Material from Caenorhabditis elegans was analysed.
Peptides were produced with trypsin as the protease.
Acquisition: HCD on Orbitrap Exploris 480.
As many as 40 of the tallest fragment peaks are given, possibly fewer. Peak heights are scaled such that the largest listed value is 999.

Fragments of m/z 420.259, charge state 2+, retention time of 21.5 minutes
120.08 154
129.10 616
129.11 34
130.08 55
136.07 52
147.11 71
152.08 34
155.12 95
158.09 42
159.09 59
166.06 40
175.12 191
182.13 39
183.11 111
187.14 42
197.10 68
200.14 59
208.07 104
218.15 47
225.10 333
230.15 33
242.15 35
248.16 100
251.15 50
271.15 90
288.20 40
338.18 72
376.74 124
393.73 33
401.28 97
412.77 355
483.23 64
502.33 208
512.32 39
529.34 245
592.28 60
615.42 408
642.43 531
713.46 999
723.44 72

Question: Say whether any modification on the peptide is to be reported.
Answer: No modification to report.

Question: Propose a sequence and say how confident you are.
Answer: SHLLTIR
Assignment confidence: probable, 95%
Close rivals: none in contention

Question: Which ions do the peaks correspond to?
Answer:
  615.42 y5
  225.10 b2
  502.33 y4
  175.12 y1
  376.74 y6++
  338.18 b3
  197.10 a2
  158.09 y1-NH3
  288.20 y2
  129.11 imm(R)

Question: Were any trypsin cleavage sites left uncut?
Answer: There are none.

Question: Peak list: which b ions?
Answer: b2 and b3.

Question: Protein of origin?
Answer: RNA polymerase-associated protein CTR9 (ctr-9, Q03560), residues 523 to 529.